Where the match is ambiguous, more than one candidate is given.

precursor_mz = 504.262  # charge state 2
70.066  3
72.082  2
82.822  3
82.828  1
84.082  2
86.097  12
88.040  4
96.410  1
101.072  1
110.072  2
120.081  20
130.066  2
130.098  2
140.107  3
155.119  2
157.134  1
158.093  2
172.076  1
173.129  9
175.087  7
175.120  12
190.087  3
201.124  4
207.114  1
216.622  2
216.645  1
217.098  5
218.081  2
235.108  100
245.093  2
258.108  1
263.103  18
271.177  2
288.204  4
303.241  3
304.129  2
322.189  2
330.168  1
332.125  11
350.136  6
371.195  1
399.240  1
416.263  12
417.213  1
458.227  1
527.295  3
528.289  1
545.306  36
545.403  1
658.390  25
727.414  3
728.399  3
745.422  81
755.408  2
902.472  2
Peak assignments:
  175.120 y1
  288.204 y2
  416.263 y3
  545.306 y4
  658.390 y5
  745.422 y6
  263.103 b2
  350.136 b3
  158.093 y1-NH3
  271.177 y2-NH3
  399.240 y3-NH3
  527.295 y4-H2O
  727.414 y6-H2O
  728.399 y6-NH3
  245.093 b2-H2O
  332.125 b3-H2O
  88.040 a1
  235.108 a2
  173.129 internal SL-CO
  201.124 internal SL
  258.108 internal EQ
  330.168 internal SLE
  371.195 internal LEQ
  458.227 internal SLEQ
  86.097 immonium L/I
  101.072 immonium Q
  120.081 immonium F
Interpretation: DFSLEQLR [secure]
Formula: C44H70N12O15 | Theoretical neutral mass: 1006.5084 Da | Intensity explained: 86% | Bonds covered: 6 of 7 | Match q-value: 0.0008 | From protein: Membrane-associated progesterone receptor component 2 (PGRMC2, O15173) | Taxon: Homo sapiens | Residues whose order the peaks leave open: D1-F2

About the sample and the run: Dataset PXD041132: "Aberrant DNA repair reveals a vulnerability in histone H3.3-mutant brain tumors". The sample comes from Homo sapiens. Sample conditions: strain: U2OS; material: cells (histone gel bands from total extract). The digesting enzyme was trypsin. These are HCD spectra acquired on Q Exactive HF.